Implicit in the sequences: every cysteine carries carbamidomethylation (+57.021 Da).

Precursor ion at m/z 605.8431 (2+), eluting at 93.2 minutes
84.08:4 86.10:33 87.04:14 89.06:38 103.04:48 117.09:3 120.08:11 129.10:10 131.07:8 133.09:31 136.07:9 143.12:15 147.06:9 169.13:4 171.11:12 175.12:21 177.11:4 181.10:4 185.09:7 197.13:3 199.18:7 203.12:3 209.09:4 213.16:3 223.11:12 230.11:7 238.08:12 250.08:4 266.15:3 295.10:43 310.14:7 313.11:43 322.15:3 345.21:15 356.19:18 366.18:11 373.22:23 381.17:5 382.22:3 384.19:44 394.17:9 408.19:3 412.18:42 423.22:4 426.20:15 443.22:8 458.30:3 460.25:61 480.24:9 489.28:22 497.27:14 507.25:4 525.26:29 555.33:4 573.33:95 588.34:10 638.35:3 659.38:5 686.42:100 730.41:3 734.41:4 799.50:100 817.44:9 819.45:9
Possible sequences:
1. N(-nh3)GTGVLILSPTR (70%)
Labelled peaks:
- 86.10: immonium L/I
- 175.12: y(1)
- 185.09: SP internal
- 213.16: VL internal
- 238.08: b(3)-H2O
- 295.10: b(4)-H2O
- 313.11: b(4)
- 356.19: y(3)-NH3
- 373.22: y(3)
- 384.19: a(5)
- 394.17: b(5)-H2O
- 412.18: b(5)
- 443.22: y(4)-NH3
- 460.25: y(4)
- 497.27: a(6)
- 507.25: b(6)-H2O
- 525.26: b(6)
- 555.33: y(5)-H2O
- 573.33: y(5)
- 638.35: b(7)
- 686.42: y(6)
- 734.41: b(8)-NH3
- 799.50: y(7)

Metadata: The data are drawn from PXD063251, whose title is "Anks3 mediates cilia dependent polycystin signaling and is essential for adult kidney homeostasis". The material is from Mus musculus. The sample: strain: Pkd1 flox/flox; Pax8rtTA; TetOCre; material: primary kidney cell culture; extract: anti-Anks3 immunoprecipitate, 75 kDa gel band. For digestion, trypsin was used. Run on Q Exactive Plus.